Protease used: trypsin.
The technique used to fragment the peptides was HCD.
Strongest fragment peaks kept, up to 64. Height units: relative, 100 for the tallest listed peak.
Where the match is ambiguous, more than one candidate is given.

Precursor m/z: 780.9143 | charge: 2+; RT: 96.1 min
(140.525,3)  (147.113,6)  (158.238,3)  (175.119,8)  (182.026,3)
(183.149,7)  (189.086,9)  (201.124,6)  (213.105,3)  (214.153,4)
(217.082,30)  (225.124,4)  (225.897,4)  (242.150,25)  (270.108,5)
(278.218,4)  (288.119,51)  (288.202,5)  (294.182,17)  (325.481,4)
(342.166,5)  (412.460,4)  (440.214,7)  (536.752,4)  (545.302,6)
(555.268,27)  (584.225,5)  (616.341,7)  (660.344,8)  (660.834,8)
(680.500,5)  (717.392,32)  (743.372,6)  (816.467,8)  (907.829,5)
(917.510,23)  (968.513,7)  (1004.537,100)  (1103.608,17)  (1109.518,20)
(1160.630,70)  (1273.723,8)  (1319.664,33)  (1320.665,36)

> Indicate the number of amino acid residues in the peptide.
Its length is 16 residues.

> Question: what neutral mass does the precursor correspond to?
Evaluating 2 × (m/z − 1.00728) gives 1559.814 Da.

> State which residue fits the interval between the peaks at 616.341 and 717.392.
Subtraction gives 101.051, which matches the residue mass of threonine (T) (101.048).

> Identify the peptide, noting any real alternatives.
1. SEALGVSTVTAGAELR	confident

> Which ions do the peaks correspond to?
y10 1004.537
y12 1160.630
b3 288.119
y7 717.392
b2 217.082
internal ALG 242.150
y9 917.510
y11 1103.608
a2 189.086
y1 175.119
y8 816.467
y13 1273.723
b5-H2O 440.214
y6 616.341
internal TV 201.124
y5 545.302
y2 288.202
b3-H2O 270.108